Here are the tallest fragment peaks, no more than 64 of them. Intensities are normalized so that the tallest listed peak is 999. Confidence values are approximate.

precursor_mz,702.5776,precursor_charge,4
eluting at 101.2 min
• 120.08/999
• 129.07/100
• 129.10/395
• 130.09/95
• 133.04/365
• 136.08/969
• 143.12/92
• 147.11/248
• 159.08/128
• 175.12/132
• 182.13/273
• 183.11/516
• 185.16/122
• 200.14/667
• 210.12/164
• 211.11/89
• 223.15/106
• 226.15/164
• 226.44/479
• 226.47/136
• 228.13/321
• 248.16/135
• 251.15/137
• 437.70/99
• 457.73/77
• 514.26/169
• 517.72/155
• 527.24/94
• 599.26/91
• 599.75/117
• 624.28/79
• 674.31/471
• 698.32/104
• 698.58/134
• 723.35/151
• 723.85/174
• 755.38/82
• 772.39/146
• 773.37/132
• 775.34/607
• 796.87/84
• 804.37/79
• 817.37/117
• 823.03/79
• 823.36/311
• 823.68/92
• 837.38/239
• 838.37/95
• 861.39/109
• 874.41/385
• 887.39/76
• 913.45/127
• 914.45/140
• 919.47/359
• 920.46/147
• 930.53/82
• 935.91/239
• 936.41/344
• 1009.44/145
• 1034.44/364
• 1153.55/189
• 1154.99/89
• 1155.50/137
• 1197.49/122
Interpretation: QVIGTGSFFPKGEDFYC[Carbamidomethyl]VTC[Carbamidomethyl]HETK [99%]
Mods: carbamidomethylation on C17 and carbamidomethylation on C20 | Precursor mass error: +2.9 ppm | Matched intensity: 67% | Backbone bonds with an ion: 13 of 23 | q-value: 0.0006 | Protein: Four and a half LIM domains protein 1 (FHL1, Q13642) | Organism: Homo sapiens | Measured neutral mass: 2806.281 Da | Stretches of unproven order: Q1-V2, G4-T5, G6-F8, K11-F15, T19-C20, H21-E22
Marked peaks:
• 120.08/999 [immonium F]
• 129.07/100 [none]
• 129.10/395 [y1-H2O]
• 130.09/95 [y1-NH3]
• 133.04/365 [immonium C(cam)]
• 136.08/969 [immonium Y]
• 143.12/92 [none]
• 147.11/248 [y1]
• 159.08/128 [internal GT]
• 175.12/132 [none]
• 182.13/273 [none]
• 183.11/516 [none]
• 185.16/122 [none]
• 200.14/667 [a2]
• 210.12/164 [b2-H2O]
• 211.11/89 [b2-NH3]
• 223.15/106 [none]
• 226.15/164 [internal PK]
• 226.44/479 [none]
• 226.47/136 [none]
• 228.13/321 [b2]
• 248.16/135 [y2]
• 251.15/137 [none]
• 437.70/99 [y7^2]
• 457.73/77 [none]
• 514.26/169 [y4]
• 517.72/155 [y8^2]
• 527.24/94 [internal PKGED]
• 599.26/91 [y9^2]
• 599.75/117 [none]
• 624.28/79 [y15^3]
• 674.31/471 [none]
• 698.32/104 [parent-NH3^4]
• 698.58/134 [parent-NH3^4 isotope]
• 723.35/151 [b14-H2O^2]
• 723.85/174 [b14-NH3^2]
• 755.38/82 [none]
• 772.39/146 [b8-H2O]
• 773.37/132 [b8-NH3]
• 775.34/607 [y6]
• 796.87/84 [none]
• 804.37/79 [none]
• 817.37/117 [none]
• 823.03/79 [y21^3]
• 823.36/311 [none]
• 823.68/92 [none]
• 837.38/239 [none]
• 838.37/95 [none]
• 861.39/109 [none]
• 874.41/385 [y7]
• 887.39/76 [y14^2]
• 913.45/127 [none]
• 914.45/140 [none]
• 919.47/359 [b9-H2O]
• 920.46/147 [b9-NH3]
• 930.53/82 [none]
• 935.91/239 [y15^2]
• 936.41/344 [y15^2 isotope]
• 1009.44/145 [y16^2]
• 1034.44/364 [y8]
• 1153.55/189 [none]
• 1154.99/89 [y19^2]
• 1155.50/137 [none]
• 1197.49/122 [y9]

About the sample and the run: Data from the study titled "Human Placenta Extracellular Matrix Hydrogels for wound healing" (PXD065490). Organism(s): Homo sapiens. The sample: material: decellularized placental extracellular matrix. The digest was prepared with trypsin. Acquired on Orbitrap Exploris 480.